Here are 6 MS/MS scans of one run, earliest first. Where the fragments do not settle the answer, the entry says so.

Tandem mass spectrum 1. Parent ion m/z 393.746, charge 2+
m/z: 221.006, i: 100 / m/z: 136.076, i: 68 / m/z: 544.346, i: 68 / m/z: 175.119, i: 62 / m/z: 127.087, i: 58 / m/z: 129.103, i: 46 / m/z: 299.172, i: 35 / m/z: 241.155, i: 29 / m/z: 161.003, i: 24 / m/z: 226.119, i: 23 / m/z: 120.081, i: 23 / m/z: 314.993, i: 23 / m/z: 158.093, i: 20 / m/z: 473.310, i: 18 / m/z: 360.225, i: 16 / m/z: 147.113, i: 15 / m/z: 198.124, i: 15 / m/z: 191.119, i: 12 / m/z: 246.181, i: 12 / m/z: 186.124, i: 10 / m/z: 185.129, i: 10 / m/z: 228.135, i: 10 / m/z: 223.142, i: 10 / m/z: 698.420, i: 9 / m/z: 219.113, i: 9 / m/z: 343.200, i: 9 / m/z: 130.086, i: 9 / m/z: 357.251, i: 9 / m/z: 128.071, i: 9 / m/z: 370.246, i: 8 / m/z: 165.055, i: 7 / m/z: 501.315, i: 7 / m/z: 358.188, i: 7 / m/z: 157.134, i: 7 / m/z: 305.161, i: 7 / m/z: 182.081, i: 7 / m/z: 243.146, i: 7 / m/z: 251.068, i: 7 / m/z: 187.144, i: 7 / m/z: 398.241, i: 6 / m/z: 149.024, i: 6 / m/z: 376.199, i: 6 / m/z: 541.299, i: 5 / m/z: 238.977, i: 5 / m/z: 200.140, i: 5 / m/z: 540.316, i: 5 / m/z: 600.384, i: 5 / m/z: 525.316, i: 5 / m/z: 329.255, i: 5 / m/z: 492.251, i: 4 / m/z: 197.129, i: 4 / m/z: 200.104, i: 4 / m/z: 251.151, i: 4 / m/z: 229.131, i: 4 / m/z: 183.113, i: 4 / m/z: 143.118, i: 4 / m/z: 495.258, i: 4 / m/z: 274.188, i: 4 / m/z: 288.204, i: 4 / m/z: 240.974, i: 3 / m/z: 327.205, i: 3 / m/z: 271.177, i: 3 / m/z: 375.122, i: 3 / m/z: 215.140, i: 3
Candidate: AK(carb)ALNVK (high, 90%)
Elemental formula: C34H63N11O10; Monoisotopic mass: 785.4759 Da
Explained peaks: [(129.103, "y(1)-H2O+"), (130.086, "y(1)-NH3+"), (147.113, "y(1)+"), (226.119, "b(2)-NH3+"), (243.146, "b(2)+"), (246.181, "y(2)+"), (299.172, "int ALN"), (327.205, "int LNV"), (343.200, "y(3)-NH3+"), (360.225, "y(3)+"), (398.241, "int ALNV"), (473.310, "y(4)+"), (544.346, "y(5)+"), (698.420, "y(6)-NH3+")]

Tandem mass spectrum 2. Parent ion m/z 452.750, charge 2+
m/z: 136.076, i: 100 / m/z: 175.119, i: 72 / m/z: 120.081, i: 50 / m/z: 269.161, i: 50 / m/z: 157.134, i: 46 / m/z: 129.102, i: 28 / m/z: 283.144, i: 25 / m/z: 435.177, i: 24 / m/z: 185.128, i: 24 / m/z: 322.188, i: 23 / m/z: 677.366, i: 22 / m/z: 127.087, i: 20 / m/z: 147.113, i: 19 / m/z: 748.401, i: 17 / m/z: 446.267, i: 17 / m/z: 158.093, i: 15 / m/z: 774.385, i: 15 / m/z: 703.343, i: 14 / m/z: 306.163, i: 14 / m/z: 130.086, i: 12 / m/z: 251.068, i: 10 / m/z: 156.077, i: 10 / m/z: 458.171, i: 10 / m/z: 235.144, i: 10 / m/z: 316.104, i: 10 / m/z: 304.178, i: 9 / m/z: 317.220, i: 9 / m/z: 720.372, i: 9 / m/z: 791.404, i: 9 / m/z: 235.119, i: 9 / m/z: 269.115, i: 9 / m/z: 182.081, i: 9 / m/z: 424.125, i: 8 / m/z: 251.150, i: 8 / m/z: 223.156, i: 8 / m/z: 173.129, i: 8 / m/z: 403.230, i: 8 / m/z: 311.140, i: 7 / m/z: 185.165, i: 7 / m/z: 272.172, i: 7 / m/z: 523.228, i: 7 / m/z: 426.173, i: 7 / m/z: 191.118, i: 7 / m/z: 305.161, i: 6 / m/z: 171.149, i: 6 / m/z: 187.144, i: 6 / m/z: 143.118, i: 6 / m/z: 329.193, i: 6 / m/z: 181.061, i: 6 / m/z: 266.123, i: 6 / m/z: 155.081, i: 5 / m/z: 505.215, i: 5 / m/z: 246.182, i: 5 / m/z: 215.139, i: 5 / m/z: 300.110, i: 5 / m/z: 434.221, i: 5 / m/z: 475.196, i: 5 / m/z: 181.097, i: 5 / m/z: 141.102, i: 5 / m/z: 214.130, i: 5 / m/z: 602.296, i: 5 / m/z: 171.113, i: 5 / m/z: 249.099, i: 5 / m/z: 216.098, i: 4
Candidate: LACK[+43.0058]EAVK (low, 40%); or something unlisted (low, 60%)
Explained peaks: [(129.102, "y(1)-H2O+"), (130.086, "y(1)-NH3+"), (147.113, "y(1)+"), (157.134, "a(2)+"), (185.128, "b(2)+"), (246.182, "y(2)+"), (317.220, "y(3)+"), (703.343, "y(6)-NH3+"), (720.372, "y(6)+"), (774.385, "y(7)-NH3+"), (791.404, "y(7)+")]

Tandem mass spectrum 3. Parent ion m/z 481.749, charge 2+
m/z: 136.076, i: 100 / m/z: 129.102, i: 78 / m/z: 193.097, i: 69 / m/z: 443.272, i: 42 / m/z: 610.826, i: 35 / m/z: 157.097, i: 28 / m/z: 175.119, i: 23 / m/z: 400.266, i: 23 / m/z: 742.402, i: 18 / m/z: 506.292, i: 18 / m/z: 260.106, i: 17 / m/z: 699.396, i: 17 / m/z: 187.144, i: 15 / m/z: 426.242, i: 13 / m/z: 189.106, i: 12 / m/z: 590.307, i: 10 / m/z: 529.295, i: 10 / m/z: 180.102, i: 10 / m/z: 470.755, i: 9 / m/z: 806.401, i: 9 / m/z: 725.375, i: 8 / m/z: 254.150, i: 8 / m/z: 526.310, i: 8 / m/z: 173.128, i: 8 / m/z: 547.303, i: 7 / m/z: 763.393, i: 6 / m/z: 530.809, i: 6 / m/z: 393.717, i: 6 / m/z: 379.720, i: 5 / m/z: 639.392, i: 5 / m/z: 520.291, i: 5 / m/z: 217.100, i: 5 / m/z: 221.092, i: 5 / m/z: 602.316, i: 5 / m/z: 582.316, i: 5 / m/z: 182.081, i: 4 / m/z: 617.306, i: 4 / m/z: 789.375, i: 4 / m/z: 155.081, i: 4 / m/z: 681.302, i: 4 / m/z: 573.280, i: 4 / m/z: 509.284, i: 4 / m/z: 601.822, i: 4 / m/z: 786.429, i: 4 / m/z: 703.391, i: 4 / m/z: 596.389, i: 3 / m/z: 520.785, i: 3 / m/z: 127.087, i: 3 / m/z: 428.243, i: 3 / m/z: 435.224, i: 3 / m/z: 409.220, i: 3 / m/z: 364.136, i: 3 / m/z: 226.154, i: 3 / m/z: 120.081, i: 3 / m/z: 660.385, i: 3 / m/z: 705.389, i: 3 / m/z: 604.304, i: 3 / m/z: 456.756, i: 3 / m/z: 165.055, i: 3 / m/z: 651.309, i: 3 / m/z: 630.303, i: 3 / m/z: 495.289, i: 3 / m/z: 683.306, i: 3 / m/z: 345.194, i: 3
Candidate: GVCLM[+15.9949]PK[+43.0058]R (low, 40%); or something unlisted (low, 60%)
Explained peaks: [(129.102, "a(2)+"), (157.097, "b(2)+"), (175.119, "y(1)+"), (260.106, "b(3)+"), (364.136, "int CLM[+15.9949]"), (426.242, "y(3)-NH3+"), (443.272, "y(3)+"), (526.310, "y(4)-CH4SO+"), (573.280, "y(4)-NH3+"), (590.307, "y(4)+"), (639.392, "y(5)-CH4SO+"), (703.391, "y(5)+"), (742.402, "y(6)-CH4SO+"), (789.375, "y(6)-NH3+"), (806.401, "y(6)+")]

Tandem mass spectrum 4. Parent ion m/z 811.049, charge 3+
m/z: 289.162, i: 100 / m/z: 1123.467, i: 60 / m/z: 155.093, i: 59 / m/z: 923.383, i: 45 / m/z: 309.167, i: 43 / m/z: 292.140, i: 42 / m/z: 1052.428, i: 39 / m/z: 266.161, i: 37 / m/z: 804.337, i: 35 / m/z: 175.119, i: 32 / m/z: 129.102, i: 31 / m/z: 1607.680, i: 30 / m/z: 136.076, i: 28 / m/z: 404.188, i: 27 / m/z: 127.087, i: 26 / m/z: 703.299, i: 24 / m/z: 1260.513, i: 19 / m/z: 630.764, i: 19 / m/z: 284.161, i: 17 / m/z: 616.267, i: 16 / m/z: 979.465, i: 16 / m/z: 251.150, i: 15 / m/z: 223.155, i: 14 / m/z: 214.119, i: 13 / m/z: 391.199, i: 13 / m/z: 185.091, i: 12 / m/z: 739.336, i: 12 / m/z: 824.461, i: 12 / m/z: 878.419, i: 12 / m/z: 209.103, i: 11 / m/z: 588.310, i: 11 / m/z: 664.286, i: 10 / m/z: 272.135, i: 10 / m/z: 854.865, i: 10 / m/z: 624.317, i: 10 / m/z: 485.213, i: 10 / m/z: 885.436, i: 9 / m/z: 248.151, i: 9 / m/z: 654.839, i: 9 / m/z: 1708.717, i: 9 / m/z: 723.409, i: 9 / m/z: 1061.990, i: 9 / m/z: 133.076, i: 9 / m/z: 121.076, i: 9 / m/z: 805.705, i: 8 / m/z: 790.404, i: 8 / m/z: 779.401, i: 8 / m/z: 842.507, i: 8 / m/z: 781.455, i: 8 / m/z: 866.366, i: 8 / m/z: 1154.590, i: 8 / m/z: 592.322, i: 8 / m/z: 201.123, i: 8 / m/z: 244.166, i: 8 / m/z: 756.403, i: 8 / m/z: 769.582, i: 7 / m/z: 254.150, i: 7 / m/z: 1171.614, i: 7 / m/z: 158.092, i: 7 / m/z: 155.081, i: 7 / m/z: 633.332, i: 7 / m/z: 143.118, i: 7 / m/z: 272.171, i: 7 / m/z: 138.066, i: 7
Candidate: HK(carb)TTVLTPSYHAEGYSPDDNR (high, 85%); or something unlisted (very low, 15%)
Elemental formula: C104H155N31O37; Monoisotopic mass: 2430.1200 Da
Explained peaks: [(136.076, "imm Y"), (158.092, "y(1)-NH3+"), (175.119, "y(1)+"), (185.091, "int PS"), (201.123, "int TV"), (209.103, "int HA"), (272.135, "y(2)-NH3+"), (289.162, "y(2)+"), (292.140, "b(2)-NH3+"), (309.167, "b(2)+"), (404.188, "y(3)+"), (485.213, "int PSYH"), (592.322, "b(5)-H2O+"), (616.267, "y(5)+"), (630.764, "y(11)++"), (654.839, "b(11)++"), (703.299, "y(6)+"), (723.409, "b(6)+"), (804.337, "y(14)++"), (824.461, "b(7)+"), (854.865, "y(15)++"), (866.366, "y(7)+"), (923.383, "y(8)+"), (1052.428, "y(9)+"), (1061.990, "y(19)++"), (1123.467, "y(10)+"), (1154.590, "b(10)-NH3+"), (1171.614, "b(10)+"), (1260.513, "y(11)+"), (1607.680, "y(14)+"), (1708.717, "y(15)+")]

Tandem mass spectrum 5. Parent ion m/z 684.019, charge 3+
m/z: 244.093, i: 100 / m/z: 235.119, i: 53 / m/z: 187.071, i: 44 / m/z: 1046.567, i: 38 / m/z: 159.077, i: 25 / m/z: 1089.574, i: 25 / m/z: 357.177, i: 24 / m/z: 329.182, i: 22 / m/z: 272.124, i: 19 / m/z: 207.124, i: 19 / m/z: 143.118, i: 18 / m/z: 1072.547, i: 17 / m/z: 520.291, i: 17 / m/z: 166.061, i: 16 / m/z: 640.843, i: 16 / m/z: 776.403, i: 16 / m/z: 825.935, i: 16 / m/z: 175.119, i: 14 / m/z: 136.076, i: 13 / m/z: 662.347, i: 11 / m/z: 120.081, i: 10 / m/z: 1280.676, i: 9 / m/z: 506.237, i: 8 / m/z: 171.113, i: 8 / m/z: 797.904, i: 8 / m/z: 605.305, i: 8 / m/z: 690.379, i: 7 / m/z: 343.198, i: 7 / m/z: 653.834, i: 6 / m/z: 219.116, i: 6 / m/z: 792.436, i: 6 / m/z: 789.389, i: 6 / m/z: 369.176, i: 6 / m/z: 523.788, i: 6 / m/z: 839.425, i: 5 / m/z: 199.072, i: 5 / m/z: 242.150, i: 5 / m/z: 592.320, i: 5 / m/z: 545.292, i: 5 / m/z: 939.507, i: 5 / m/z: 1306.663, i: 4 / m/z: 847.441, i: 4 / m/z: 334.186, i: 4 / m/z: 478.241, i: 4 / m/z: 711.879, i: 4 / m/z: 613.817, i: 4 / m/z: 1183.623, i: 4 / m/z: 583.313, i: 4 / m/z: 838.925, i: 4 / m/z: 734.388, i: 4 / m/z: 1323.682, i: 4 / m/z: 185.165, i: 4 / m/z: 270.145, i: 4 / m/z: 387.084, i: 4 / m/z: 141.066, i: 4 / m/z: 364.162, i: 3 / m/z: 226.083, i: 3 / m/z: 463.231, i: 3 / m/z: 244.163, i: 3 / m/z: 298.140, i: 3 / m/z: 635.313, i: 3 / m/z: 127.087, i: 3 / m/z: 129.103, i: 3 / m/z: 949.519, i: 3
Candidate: no confident match

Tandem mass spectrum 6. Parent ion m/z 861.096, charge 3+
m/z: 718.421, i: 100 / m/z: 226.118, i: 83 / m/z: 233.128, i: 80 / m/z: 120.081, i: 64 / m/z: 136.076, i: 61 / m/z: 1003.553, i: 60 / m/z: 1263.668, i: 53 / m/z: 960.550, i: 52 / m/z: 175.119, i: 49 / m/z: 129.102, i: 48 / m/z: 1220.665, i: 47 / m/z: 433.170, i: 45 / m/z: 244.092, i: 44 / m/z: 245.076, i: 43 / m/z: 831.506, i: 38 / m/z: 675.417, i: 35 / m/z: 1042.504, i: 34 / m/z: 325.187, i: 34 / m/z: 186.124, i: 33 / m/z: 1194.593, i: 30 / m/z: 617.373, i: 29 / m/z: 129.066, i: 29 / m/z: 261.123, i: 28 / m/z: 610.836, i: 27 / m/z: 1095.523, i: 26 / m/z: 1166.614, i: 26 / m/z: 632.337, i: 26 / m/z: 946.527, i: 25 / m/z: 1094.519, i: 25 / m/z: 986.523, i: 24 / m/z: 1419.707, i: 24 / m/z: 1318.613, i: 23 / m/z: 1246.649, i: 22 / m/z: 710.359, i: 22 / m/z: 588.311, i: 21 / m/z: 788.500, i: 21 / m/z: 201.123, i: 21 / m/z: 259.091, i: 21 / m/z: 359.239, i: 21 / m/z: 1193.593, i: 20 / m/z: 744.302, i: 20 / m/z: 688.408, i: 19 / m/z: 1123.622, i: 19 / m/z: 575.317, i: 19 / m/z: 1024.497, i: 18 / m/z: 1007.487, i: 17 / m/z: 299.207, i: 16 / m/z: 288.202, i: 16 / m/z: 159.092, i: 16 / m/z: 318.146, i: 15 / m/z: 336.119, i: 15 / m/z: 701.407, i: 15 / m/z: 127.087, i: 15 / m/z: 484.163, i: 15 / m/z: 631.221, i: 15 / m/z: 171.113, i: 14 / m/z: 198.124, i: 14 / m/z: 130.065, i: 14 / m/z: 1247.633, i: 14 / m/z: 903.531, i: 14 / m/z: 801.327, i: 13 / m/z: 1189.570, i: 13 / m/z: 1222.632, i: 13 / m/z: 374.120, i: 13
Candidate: GADEEELGKLFEPYGDITSK(carb)ALR (high, 90%)
Elemental formula: C113H177N29O40; Monoisotopic mass: 2580.2708 Da
Explained peaks: [(120.081, "imm F"), (129.066, "b(2)+"), (136.076, "imm Y"), (171.113, "int LG"), (175.119, "y(1)+"), (186.124, "int GK"), (233.128, "int PY-CO"), (244.092, "b(3)+"), (245.076, "int DE"), (259.091, "int EE"), (261.123, "int PY"), (288.202, "y(2)+"), (299.207, "int LGK"), (318.146, "int PYG"), (336.119, "int YGD"), (359.239, "y(3)+"), (374.120, "int DEE"), (433.170, "int PYGD"), (484.163, "b(5)-H2O+"), (617.373, "y(5)+"), (631.221, "b(6)+"), (632.337, "y(11)++"), (718.421, "y(6)+"), (744.302, "b(7)+"), (801.327, "b(8)+"), (831.506, "y(7)+"), (946.527, "y(8)+"), (986.523, "y(9)-NH3+"), (1003.553, "y(9)+"), (1024.497, "b(10)-H2O+"), (1042.504, "b(10)+"), (1166.614, "y(10)+"), (1189.570, "b(11)+"), (1246.649, "y(11)-NH3+"), (1263.668, "y(11)+"), (1318.613, "b(12)+")]

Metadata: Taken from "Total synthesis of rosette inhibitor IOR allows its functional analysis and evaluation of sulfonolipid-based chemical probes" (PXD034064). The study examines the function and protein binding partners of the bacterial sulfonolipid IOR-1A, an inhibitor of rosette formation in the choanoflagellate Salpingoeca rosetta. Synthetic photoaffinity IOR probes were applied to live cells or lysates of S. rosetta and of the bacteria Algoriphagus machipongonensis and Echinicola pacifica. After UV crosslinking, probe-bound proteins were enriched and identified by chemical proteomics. Digest: trypsin.